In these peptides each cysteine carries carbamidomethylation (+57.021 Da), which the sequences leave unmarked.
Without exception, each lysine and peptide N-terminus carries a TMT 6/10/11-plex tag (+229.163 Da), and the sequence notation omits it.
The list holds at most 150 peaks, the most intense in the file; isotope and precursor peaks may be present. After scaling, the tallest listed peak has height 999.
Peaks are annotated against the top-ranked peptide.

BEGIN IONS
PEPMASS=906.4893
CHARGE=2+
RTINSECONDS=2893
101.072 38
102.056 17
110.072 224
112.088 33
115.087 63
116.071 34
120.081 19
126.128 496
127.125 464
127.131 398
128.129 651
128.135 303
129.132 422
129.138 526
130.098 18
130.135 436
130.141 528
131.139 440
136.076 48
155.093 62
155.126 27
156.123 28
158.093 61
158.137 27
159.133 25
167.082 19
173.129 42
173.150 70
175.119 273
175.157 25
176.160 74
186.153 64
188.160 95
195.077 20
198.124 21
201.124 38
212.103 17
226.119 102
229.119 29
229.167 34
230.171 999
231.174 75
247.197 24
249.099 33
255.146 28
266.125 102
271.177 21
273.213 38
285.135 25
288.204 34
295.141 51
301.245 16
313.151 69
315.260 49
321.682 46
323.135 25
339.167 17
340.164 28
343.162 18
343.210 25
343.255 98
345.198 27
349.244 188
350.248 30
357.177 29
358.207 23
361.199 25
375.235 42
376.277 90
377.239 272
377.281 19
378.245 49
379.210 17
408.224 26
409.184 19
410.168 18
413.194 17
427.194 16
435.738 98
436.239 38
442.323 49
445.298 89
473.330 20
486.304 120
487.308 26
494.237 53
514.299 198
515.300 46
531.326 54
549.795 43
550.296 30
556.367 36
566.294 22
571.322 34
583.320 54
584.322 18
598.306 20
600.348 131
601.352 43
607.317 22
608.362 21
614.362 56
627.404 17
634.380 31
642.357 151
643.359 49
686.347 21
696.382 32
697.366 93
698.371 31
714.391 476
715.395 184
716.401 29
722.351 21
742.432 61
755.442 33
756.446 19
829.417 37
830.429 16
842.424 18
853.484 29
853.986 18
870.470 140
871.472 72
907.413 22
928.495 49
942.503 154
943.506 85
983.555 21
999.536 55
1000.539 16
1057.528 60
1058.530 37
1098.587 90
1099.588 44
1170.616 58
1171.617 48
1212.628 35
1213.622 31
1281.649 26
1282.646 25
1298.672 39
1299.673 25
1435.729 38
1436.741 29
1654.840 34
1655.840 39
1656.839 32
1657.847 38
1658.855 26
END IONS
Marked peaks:
y1 +R: 175.119
y2 +I: 288.204
y3 +S: 375.235
y5 +PQ: 600.348
y6 +N: 714.391
y7 +D: 829.417
y8 +I: 942.503
y9 +D: 1057.528
y10 +L: 1170.616
y11 +Q: 1298.672
y12 +H: 1435.729
b1 +F: 377.239
b2 +H: 514.299
b3 +Q: 642.357
b4 +L: 755.442
b5 +D: 870.470
b6 +I: 983.555
b7 +D: 1098.587
b7 2+: 549.795
b8 +N: 1212.628
y1-NH3: 158.093
y2-NH3: 271.177
y3-NH3: 358.207
y5-NH3: 583.320
y6-H2O: 696.382
y6-NH3: 697.366
y11-NH3: 1281.649
b8-NH3 2+: 598.306
a1: 349.244
a2: 486.304
a3: 614.362
int. SI-CO: 173.129
int. PQ-CO: 198.124
int. SI: 201.124
int. NP: 212.103
int. PQ: 226.119
int. LD: 229.119
int. HQ: 266.125
int. PQS-H2O: 295.141
int. PQS: 313.151
int. NPQ: 340.164
int. IDN: 343.162
int. QLD: 357.177
int. HQL: 379.210
int. NPQS: 427.194
int. HQLD: 494.237
immonium Q: 101.072
immonium H: 110.072
immonium R-NH3: 112.088
immonium F: 120.081
intact tag: 230.171
reporter: 126.128
reporter: 127.125
reporter: 127.131
reporter: 128.129
reporter: 128.135
reporter: 129.132
reporter: 129.138
reporter: 130.135
reporter: 130.141
reporter: 131.139
intact tag isotope: 231.174
a1 isotope: 350.248
b1 isotope: 378.245
a2 isotope: 487.308
b2 isotope: 515.300
b7 2+ isotope: 550.296
y5-NH3 isotope: 584.322
y5 isotope: 601.352
b3 isotope: 643.359
y6-NH3 isotope: 698.371
y6 isotope: 715.395
y6 2nd isotope: 716.401
b4 isotope: 756.446
b5 isotope: 871.472
y8 isotope: 943.506
y9 isotope: 1058.530
b7 isotope: 1099.588
y10 isotope: 1171.617
b8 isotope: 1213.622
y11-NH3 isotope: 1282.646
y11 isotope: 1299.673
y12 isotope: 1436.741
Best candidate: FHQLDIDNPQSIR, 0.99
Modifications: only the fixed ones | Calculated mass: 1810.9529 Da | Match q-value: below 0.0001 | Protein's organism: Mus musculus | Measured neutral mass: 1810.964 Da | Order taken from the database: P9-Q10

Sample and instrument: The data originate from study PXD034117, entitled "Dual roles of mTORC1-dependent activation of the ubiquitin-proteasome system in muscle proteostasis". The sample was obtained from Mus musculus. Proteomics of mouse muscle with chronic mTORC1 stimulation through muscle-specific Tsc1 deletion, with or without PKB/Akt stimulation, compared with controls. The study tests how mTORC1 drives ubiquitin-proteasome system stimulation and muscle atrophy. Digestion enzyme: trypsin. The instrument was Q Exactive HF.